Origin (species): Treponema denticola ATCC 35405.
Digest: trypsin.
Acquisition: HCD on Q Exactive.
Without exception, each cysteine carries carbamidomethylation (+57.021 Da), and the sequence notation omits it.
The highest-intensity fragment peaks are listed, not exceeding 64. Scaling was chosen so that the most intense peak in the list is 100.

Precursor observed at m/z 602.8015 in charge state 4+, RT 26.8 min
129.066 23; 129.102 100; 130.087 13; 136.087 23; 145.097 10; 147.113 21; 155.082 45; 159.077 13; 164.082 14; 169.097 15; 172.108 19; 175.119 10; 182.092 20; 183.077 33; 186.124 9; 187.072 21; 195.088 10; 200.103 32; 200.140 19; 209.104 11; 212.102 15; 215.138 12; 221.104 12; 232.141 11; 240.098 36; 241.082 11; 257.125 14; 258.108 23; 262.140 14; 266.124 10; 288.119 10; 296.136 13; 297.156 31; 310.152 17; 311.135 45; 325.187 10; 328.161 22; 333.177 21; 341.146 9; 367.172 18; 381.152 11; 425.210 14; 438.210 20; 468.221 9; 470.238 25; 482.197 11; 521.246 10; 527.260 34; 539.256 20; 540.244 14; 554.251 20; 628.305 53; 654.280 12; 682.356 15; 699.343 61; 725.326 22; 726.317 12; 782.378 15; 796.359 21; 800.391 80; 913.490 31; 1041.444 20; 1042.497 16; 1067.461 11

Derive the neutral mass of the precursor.
Taking the proton mass 1.00728 off the m/z and then multiplying by 4 gives 2407.177 Da.

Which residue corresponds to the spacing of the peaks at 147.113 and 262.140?
A gap of 115.027 fits aspartate (D), residue mass 115.027.

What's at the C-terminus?
K, that is, lysine.

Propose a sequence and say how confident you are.
QAQQTGEAKPAQQELTATGHADK (prob. 0.99)

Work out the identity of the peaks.
129.102 [y1-18], 800.391 [y8], 699.343 [y7], 628.305 [y6], 311.135 [b3-17], 240.098 [int. QE-18], 527.260 [y5], 183.077 [b2-17], 200.103 [b2], 297.156 [int. PAQ], 470.238 [y4], 258.108 [int. QE], 725.326 [b7-18], 328.161 [b3], 147.113 [y1], 333.177 [y3], 187.072 [int. GE], 796.359 [b8-18], 539.256 [b5-18], 182.092 [b2-18], 438.210 [b4-18], 200.140 [int. AK], 172.108 [a2], 367.172 [int. ATGH], 310.152 [b3-18], 169.097 [int. PA], 782.378 [y8-18], 257.125 [int. QQ], 262.140 [y2], 540.244 [b5-17], 159.077 [int. TG], 130.087 [y1-17], 296.136 [int. TGH], 215.138 [int. LT], 381.152 [int. GHAD], 209.104 [int. HA], 288.119 [int. TGE], 195.088 [int. GH], 266.124 [int. GHA]

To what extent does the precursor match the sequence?
Theoretical m/z 602.8005; mass error +1.7 ppm.

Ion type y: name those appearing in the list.
y1, y2, y3, y4, y5, y6, y7 and y8.